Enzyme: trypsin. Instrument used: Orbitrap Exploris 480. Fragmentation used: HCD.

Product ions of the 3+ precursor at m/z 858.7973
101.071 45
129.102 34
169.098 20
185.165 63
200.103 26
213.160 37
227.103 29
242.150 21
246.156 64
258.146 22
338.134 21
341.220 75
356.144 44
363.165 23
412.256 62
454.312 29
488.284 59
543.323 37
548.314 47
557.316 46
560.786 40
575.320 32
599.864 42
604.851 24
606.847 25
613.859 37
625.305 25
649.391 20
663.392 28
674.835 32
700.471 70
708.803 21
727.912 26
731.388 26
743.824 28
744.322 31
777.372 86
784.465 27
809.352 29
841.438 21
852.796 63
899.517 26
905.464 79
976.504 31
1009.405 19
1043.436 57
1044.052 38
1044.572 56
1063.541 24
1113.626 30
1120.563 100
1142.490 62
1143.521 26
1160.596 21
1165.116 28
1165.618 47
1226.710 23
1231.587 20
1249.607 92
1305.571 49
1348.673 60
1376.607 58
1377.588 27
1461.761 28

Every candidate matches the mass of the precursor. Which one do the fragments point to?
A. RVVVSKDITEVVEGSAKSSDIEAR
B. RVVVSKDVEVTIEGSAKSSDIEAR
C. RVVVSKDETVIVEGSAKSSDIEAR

C.

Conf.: 99%
Explained peaks:
185.165 internal VI-CO
213.160 internal VI
246.156 y2+
454.312 b4+
488.284 y4+
548.314 b10-H2O++
557.316 b10++
560.786 y11++
604.851 b11-H2O++
613.859 b11++
625.305 y12++
663.392 b12++
674.835 y13++
727.912 b13++
731.388 y14++
777.372 y7+
784.465 b7+
852.796 precursor-H2O+++
899.517 b17++
905.464 y8+
976.504 y9+
1044.052 b20++
1063.541 y10+
1113.626 b10+
1120.563 y11+
1165.116 b22++
1165.618 b22++ isotope
1226.710 b11+
1231.587 y12-H2O+
1249.607 y12+
1348.673 y13+
1461.761 y14+